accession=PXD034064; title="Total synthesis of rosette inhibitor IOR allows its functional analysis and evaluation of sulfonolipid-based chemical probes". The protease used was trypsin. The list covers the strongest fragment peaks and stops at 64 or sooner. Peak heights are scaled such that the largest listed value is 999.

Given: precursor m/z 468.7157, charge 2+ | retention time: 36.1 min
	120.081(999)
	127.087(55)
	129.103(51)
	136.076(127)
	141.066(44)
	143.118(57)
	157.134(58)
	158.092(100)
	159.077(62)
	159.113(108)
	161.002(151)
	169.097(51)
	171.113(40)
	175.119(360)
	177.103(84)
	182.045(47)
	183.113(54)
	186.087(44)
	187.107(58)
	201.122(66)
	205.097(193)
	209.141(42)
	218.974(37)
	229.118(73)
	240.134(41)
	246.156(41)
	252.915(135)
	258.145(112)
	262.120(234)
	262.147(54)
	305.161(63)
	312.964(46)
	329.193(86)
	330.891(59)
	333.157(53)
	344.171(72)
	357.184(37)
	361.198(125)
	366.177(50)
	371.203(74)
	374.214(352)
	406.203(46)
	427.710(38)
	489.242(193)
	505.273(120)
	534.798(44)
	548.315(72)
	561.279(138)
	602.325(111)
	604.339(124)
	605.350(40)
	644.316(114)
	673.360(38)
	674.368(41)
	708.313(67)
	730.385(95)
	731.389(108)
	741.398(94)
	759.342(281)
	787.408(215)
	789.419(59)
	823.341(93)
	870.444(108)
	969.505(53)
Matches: {"IDM(ox)AEWR": 0.98}
Mods: oxidation on M3 | Elemental formula: C40H61N11O13S | Calculated mass: 935.4171 Da | Intensity explained: 22% | Backbone bonds with an ion: 5 of 6 | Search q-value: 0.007 | Protein match: Dynein (PTSG_01256, F2TZT8) | Residues: 3546-3552 | Organism: Salpingoeca rosetta | Neutral mass: 935.417 Da | Order not fixed by the main ion series: A4-E5
Labelled peaks:
	120.081(999) "n/a"
	127.087(55) "n/a"
	129.103(51) "n/a"
	136.076(127) "n/a"
	141.066(44) "n/a"
	143.118(57) "n/a"
	157.134(58) "n/a"
	158.092(100) "y1-NH3"
	159.077(62) "n/a"
	159.113(108) "n/a"
	161.002(151) "n/a"
	169.097(51) "n/a"
	171.113(40) "n/a"
	175.119(360) "y1"
	177.103(84) "n/a"
	182.045(47) "n/a"
	183.113(54) "n/a"
	186.087(44) "n/a"
	187.107(58) "n/a"
	201.122(66) "a2"
	205.097(193) "n/a"
	209.141(42) "n/a"
	218.974(37) "n/a"
	229.118(73) "b2"
	240.134(41) "n/a"
	246.156(41) "n/a"
	252.915(135) "n/a"
	258.145(112) "n/a"
	262.120(234) "n/a"
	262.147(54) "n/a"
	305.161(63) "n/a"
	312.964(46) "n/a"
	329.193(86) "n/a"
	330.891(59) "n/a"
	333.157(53) "n/a"
	344.171(72) "y2-NH3"
	357.184(37) "n/a"
	361.198(125) "y2"
	366.177(50) "n/a"
	371.203(74) "n/a"
	374.214(352) "n/a"
	406.203(46) "n/a"
	427.710(38) "n/a"
	489.242(193) "n/a"
	505.273(120) "n/a"
	534.798(44) "n/a"
	548.315(72) "n/a"
	561.279(138) "y4"
	602.325(111) "n/a"
	604.339(124) "n/a"
	605.350(40) "n/a"
	644.316(114) "y5-CH4SO"
	673.360(38) "n/a"
	674.368(41) "n/a"
	708.313(67) "y5"
	730.385(95) "n/a"
	731.389(108) "n/a"
	741.398(94) "n/a"
	759.342(281) "y6-CH4SO"
	787.408(215) "n/a"
	789.419(59) "n/a"
	823.341(93) "y6"
	870.444(108) "n/a"
	969.505(53) "n/a"
Probably co-isolated: FGGALDGAAR, 2+, precursor 467.74. Ions: b2 205.10, y2 246.16, b3 262.12, b4 333.16, y4 374.21, y5 489.24, y6 602.33, y7 673.36, y8 730.39, y9 787.41